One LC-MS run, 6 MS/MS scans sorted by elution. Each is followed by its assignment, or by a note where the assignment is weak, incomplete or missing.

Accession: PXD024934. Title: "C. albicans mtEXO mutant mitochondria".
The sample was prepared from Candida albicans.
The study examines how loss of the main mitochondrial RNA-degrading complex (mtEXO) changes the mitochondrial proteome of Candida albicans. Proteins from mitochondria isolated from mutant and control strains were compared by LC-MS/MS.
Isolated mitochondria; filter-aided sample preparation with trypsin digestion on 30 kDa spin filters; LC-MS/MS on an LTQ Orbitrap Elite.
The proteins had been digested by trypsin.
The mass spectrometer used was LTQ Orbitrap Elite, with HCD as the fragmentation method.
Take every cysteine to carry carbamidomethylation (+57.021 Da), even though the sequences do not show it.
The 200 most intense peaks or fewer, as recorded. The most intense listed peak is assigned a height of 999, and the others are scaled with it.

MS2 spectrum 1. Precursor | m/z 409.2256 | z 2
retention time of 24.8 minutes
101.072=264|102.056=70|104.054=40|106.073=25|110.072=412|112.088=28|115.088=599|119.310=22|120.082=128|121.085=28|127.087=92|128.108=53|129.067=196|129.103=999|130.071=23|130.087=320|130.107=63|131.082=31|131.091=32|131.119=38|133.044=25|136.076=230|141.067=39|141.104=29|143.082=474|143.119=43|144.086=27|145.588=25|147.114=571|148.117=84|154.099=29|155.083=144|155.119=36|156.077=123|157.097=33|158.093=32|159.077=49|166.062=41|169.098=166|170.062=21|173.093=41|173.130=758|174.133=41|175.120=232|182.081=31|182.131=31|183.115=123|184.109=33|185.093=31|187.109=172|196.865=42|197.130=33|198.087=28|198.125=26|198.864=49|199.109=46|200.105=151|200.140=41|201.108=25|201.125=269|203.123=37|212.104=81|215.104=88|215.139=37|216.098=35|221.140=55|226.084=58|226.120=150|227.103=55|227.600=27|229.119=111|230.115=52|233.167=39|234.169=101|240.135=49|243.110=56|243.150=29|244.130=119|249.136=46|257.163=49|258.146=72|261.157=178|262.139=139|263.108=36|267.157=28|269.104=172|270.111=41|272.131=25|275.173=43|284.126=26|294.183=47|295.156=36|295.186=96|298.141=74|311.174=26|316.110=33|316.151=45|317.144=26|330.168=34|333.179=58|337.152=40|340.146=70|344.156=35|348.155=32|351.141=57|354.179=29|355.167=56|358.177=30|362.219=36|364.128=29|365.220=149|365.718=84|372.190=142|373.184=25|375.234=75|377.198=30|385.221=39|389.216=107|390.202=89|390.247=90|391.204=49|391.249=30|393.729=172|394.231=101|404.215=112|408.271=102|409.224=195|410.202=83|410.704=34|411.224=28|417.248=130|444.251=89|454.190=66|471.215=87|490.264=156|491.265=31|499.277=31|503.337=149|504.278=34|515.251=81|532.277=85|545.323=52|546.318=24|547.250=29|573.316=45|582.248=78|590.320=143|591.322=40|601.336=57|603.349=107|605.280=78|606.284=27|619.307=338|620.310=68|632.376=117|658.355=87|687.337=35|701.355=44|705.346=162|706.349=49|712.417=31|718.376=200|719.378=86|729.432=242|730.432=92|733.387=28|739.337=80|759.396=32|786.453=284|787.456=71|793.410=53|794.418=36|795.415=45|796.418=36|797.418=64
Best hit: VDLTNQK
Probability correct: 0.98
Peak labels:
y1-H2O	129.10
y1	147.11
y1-NH3	130.09
Q immonium	101.07
y6	718.38
p^2	409.22
a2	187.11
y4	490.26
y3-NH3	372.19
y3	389.22
y5	603.35
b2	215.10
y6 13C	719.38
y1 13C	148.12
y2-NH3	258.15
y1-H2O 13C	130.11
y2-H2O	257.16
y6-NH3	701.36
y2	275.17
y1-NH3 13C	131.09
y4 13C	491.27
b4-H2O	411.22
Apparently also in the isolation window: MHANQLQAADK, 3+, precursor 409.54. Ions: y2 262.14, y3 333.18, b3 340.15, y4 404.22, b4 454.19, y5 532.28, b5 582.25

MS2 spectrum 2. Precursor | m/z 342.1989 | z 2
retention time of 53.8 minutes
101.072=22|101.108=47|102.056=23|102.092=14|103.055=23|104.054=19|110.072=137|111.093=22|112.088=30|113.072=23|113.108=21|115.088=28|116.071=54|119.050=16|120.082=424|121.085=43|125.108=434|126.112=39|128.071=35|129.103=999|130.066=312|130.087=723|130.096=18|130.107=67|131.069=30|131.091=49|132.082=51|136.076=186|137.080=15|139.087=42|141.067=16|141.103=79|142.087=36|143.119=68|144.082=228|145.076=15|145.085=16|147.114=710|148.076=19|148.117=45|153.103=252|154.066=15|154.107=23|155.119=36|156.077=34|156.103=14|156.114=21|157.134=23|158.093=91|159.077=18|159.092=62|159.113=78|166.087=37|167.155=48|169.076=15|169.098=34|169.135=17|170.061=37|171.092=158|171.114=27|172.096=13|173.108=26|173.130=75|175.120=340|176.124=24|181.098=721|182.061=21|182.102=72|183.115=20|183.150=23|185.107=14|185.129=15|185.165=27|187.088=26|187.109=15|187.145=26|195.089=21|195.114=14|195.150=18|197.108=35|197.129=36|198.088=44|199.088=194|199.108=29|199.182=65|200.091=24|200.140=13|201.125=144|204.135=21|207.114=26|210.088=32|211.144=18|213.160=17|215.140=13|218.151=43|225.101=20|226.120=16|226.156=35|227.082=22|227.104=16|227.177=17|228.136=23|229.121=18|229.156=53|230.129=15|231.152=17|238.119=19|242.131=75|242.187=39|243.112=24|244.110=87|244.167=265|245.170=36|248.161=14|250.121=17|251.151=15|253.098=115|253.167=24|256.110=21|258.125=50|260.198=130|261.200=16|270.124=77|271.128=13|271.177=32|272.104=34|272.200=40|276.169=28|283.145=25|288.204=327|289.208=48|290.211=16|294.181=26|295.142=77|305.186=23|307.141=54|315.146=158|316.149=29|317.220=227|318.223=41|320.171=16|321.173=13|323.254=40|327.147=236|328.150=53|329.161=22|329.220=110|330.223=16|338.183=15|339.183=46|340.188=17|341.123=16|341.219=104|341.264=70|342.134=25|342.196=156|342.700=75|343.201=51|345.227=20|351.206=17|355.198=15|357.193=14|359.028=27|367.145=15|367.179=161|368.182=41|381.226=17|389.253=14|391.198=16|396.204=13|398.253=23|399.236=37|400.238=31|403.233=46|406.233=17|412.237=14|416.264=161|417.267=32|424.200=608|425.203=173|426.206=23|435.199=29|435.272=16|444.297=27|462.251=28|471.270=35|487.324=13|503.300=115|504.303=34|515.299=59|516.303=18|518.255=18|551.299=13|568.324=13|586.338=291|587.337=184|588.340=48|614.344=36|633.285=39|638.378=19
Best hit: unidentified

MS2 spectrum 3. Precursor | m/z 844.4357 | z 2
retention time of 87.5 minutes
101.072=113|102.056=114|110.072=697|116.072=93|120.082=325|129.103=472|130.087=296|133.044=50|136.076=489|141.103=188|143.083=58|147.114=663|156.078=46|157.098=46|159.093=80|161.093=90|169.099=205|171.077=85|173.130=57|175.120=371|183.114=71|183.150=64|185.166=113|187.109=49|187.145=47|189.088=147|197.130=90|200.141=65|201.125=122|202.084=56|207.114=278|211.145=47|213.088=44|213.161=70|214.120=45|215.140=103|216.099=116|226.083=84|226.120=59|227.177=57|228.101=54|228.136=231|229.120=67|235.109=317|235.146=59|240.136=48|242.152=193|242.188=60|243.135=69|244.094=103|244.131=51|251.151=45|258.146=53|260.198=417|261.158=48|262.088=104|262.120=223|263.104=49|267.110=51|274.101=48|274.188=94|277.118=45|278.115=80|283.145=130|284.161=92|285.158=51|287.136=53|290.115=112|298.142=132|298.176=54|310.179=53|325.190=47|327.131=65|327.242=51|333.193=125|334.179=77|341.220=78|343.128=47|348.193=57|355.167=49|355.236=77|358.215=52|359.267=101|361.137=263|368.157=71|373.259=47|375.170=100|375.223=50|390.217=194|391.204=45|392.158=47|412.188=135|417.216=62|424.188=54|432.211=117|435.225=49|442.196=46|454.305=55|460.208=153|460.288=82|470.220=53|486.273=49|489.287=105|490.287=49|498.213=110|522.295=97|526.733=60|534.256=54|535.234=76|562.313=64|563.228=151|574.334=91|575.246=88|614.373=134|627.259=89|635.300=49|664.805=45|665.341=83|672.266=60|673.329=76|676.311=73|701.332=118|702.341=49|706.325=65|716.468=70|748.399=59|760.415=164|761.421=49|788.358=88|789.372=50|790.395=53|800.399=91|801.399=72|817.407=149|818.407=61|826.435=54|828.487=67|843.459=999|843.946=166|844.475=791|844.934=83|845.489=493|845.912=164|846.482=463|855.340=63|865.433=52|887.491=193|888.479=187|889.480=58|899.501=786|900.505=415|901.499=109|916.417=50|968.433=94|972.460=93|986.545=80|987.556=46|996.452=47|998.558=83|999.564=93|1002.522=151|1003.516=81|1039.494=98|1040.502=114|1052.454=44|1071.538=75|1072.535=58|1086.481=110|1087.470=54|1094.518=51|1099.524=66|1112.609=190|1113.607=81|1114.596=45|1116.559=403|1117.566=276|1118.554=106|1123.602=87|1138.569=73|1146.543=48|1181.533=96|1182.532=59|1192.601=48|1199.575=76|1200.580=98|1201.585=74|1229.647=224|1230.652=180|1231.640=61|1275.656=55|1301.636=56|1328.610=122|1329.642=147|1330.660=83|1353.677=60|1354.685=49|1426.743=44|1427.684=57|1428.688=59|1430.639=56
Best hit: LTTAYVYQLTGESNK
Probability correct: 0.35
Competing matches: another sequence or form (0.65)
Peak labels:
y1	147.11
Y immonium	136.08
y1-H2O	129.10
y1-NH3	130.09
y4-NH3	460.21
E immonium	102.06
y9 13C	1040.50
Q immonium	101.07
b2	215.14
y9	1039.49
b2-H2O	197.13
y10	1138.57
b13 13C	1428.69
y3	348.19
b13	1427.68
y11	1301.64
y5	534.26
b3-H2O	298.18
y2-NH3	244.13
y6	635.30
y2	261.16
a2	187.15
Apparently also in the isolation window: SFVTEHVGDNIEVLK, 2+, precursor 843.94. Ions: b2 235.11, y2 260.20, b3 334.18, y3 359.27, b4 435.23, b7 800.40, y9 986.55, b10 1086.48, b11 1199.58, b12 1328.61

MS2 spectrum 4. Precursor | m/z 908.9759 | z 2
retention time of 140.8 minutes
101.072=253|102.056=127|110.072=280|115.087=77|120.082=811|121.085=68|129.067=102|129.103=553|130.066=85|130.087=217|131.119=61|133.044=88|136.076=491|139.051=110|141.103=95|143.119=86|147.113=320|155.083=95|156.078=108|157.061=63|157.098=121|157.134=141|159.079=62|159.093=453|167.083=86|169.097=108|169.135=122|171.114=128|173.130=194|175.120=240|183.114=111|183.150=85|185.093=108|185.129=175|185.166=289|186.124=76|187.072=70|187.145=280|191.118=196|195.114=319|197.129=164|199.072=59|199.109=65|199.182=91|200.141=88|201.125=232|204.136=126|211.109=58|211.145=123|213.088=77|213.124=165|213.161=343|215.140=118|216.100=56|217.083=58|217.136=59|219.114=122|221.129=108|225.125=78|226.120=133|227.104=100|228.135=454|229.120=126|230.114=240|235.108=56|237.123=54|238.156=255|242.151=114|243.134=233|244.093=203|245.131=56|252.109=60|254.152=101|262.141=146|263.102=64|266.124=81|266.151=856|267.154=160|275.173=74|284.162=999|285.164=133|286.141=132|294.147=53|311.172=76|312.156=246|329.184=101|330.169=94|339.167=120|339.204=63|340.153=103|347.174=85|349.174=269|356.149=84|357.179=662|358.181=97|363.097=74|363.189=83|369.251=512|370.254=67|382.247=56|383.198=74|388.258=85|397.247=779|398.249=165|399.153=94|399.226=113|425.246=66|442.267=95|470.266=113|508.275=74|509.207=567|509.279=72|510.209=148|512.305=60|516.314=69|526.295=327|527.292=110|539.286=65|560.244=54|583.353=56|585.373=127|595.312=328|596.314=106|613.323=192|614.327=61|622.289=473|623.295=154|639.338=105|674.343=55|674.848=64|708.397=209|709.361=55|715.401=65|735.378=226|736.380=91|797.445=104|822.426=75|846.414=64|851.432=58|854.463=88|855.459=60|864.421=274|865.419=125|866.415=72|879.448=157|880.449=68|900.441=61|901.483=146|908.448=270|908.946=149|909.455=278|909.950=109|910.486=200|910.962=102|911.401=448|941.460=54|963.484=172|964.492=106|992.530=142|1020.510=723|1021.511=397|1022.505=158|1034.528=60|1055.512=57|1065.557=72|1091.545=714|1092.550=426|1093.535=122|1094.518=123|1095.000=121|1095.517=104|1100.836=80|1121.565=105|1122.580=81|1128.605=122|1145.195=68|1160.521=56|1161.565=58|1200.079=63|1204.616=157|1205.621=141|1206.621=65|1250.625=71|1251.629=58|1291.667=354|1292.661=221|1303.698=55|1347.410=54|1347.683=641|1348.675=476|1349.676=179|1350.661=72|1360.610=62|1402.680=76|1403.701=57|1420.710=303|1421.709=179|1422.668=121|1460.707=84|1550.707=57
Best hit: INELPEELGLCFNLR
Probability correct: 0.85
Competing matches: another sequence or form (0.15)
Peak labels:
F immonium	120.08
b10-NH3	1091.55
b3	357.18
y11	1347.68
y11 13C	1348.68
b2	228.14
b10-NH3 13C	1092.55
y1	175.12
y11 13C2	1349.68
y7	879.45
y8	992.53
E immonium	102.06
b3-H2O	339.17
b4	470.27
y9	1121.57
b3-NH3	340.15
a3	329.18
b3 13C	358.18
a4	442.27
a2	200.14
C(cam) immonium	133.04
y6	822.43
y10	1250.63
y7 13C	880.45
F immonium 13C	121.09
y11^2 13C	674.85
p-NH3^2	900.44
b2-NH3	211.11
y10 13C	1251.63
y11^2	674.34
y5	709.36

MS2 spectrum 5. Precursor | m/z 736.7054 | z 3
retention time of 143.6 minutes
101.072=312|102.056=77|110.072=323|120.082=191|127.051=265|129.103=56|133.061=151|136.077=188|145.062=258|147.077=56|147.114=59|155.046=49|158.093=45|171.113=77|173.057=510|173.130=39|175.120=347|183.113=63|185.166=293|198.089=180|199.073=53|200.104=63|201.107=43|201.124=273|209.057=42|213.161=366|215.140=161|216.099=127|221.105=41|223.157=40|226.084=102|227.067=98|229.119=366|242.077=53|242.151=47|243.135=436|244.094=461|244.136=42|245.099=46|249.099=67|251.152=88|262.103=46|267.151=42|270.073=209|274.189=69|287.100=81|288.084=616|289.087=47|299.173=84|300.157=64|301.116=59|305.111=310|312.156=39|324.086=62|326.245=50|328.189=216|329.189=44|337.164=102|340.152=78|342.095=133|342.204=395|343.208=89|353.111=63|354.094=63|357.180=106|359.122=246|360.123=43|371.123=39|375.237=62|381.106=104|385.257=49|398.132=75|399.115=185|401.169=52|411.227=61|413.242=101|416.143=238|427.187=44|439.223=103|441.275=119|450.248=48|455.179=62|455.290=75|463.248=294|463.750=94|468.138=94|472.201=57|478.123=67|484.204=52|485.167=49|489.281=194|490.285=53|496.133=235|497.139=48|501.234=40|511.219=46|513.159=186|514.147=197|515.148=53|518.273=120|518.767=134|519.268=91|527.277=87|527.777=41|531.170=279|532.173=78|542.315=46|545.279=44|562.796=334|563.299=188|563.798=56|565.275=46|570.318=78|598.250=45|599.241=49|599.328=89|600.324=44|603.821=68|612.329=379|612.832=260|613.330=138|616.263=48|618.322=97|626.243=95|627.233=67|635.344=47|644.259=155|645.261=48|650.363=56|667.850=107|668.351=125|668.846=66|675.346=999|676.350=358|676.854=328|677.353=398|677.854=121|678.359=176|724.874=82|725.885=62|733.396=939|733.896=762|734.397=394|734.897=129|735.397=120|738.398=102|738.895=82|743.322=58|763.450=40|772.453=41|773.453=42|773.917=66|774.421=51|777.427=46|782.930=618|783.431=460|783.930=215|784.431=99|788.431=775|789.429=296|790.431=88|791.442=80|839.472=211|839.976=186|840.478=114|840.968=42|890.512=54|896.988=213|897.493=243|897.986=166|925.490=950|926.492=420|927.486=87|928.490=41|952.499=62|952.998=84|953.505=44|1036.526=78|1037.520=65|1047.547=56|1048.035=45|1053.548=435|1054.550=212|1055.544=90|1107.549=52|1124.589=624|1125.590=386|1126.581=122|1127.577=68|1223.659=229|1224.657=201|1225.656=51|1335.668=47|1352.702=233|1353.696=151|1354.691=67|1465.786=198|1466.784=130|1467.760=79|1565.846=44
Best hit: unidentified

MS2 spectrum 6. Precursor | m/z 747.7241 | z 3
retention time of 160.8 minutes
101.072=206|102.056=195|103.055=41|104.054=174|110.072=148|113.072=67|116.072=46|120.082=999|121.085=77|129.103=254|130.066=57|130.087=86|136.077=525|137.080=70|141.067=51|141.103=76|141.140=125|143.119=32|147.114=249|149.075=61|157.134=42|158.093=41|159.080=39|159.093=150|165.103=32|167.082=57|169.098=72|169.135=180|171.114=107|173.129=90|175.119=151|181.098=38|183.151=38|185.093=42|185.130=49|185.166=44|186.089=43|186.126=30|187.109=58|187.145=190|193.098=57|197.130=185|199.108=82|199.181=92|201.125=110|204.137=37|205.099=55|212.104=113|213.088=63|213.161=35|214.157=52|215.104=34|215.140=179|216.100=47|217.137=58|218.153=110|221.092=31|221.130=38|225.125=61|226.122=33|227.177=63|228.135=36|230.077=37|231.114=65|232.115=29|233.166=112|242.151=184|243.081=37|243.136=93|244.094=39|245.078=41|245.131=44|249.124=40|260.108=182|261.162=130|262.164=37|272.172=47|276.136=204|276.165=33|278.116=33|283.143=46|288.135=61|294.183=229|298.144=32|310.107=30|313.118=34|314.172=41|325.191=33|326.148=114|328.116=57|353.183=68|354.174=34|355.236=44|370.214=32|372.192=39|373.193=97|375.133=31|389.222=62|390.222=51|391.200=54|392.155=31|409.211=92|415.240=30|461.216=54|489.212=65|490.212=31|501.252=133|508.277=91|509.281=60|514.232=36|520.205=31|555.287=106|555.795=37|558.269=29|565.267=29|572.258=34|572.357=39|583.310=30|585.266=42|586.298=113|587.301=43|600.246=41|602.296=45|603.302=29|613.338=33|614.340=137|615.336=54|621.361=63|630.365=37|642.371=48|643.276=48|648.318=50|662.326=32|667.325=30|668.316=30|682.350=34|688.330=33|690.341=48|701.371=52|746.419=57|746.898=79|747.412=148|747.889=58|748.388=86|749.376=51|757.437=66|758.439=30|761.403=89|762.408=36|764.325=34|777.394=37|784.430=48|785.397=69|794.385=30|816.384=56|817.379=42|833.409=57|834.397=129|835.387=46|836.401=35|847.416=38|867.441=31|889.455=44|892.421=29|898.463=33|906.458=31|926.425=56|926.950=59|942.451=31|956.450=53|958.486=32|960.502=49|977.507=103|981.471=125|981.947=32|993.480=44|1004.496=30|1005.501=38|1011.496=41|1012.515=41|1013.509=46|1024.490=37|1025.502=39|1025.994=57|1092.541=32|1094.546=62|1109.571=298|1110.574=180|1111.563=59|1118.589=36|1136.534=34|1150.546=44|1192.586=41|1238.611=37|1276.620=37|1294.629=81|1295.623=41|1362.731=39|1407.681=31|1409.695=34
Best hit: none found